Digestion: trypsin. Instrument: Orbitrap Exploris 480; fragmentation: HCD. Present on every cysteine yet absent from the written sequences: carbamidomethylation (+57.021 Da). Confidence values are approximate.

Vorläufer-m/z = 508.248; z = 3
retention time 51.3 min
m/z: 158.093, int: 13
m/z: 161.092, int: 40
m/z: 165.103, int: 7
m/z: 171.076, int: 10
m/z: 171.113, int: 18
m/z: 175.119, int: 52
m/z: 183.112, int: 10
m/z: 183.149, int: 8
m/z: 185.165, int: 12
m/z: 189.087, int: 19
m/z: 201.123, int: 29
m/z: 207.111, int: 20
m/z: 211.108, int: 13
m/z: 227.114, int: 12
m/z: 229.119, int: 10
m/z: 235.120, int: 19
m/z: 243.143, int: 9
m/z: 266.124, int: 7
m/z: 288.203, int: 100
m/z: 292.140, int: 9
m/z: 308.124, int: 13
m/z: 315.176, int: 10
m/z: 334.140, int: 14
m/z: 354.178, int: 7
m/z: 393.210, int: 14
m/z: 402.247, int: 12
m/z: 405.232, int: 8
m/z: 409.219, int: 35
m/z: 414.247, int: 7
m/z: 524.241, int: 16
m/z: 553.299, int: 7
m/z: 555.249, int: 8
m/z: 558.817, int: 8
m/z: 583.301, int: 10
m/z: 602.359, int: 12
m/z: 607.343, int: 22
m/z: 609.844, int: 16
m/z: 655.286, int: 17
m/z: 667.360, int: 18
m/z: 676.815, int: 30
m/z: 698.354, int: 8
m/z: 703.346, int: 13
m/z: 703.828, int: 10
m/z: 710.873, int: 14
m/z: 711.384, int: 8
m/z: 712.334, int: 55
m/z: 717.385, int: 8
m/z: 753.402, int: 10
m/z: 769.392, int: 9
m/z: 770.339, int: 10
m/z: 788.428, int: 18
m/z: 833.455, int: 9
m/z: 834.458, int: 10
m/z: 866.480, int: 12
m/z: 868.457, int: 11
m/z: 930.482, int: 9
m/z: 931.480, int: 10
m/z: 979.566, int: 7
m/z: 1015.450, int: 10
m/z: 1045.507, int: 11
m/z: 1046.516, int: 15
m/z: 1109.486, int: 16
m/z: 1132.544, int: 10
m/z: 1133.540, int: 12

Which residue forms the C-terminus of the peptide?
R, that is, arginine.

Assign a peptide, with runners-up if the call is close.
1. VASRPIEDMDAYR, very strong

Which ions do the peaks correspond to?
175.119 [y1]; 409.219 [y3]; 524.241 [y4]; 655.286 [y5]; 1109.486 [y9]; 555.249 [y9++]; 676.815 [y11++]; 712.334 [y12++]; 171.113 [b2]; 414.247 [b4]; 868.457 [b8]; 158.093 [y1-NH3]; 315.176 [internal ASR]

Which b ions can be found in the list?
b2, b4 and b8.

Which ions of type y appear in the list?
y1, y3, y4, y5, y9, y11 and y12.

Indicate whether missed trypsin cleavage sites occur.
None were missed.